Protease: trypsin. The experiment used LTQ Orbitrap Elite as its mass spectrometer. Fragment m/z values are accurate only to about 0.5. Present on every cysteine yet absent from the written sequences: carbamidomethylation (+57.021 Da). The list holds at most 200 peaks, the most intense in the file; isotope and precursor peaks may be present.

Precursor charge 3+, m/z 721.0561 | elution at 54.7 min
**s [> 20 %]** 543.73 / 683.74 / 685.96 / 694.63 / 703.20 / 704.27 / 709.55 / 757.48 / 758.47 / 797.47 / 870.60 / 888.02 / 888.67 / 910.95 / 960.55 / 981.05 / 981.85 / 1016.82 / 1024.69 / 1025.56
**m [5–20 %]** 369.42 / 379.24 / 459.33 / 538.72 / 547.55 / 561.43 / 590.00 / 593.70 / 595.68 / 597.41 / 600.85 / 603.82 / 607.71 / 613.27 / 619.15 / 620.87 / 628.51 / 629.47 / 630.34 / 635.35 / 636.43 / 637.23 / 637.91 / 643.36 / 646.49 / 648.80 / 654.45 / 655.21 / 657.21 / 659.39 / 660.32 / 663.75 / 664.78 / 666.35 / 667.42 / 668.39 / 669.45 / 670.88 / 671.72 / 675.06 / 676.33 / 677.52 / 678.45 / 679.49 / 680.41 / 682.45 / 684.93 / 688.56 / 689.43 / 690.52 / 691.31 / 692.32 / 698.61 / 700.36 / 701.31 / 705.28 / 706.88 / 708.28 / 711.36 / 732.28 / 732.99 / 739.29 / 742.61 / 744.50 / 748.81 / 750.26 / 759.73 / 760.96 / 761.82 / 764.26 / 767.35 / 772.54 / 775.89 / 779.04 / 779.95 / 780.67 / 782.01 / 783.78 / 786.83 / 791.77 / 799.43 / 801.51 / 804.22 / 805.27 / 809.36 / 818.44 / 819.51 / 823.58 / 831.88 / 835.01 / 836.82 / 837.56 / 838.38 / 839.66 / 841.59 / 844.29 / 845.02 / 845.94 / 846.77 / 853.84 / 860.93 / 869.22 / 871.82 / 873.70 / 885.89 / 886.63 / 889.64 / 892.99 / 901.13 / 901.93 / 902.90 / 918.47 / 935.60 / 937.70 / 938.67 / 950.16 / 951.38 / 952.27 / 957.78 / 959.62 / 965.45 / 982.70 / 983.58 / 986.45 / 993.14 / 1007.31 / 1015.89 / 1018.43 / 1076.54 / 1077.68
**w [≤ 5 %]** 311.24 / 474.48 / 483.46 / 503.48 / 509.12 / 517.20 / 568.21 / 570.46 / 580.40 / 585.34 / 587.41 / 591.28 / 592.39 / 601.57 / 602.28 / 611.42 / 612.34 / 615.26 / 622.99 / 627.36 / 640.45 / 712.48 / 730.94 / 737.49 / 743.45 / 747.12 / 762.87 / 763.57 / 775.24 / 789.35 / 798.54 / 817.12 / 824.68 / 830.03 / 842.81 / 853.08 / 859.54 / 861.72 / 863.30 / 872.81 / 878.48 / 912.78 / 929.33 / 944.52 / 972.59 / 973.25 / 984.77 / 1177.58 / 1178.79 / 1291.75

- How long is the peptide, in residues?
  It contains 20 residues.

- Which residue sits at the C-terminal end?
  K = lysine.

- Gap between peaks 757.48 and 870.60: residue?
  Subtraction gives 113.12, which matches the residue mass of leucine or isoleucine (L/I) (113.08).

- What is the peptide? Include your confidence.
  ISSVSEVMKDSKLPVAQSQK
Chance of being right: 99%
Could also be: n/a

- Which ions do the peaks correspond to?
  561.43: y5; 660.32: y6; 757.48: y7; 870.60: y8; 779.95: y14^2; 888.02: y16^2; 937.70: y17^2; 981.05: y18^2; 1024.69: y19^2; 683.74: y19^3; 1076.54: b10; 1291.75: b12; 646.49: b12^2; 703.20: b13^2; 758.47: y7 isotope; 1077.68: b10 isotope

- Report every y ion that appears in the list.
  y5, y6, y7, y8, y14, y16, y17, y18 and y19.

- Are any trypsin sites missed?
  2, C-terminal to K9 and K12.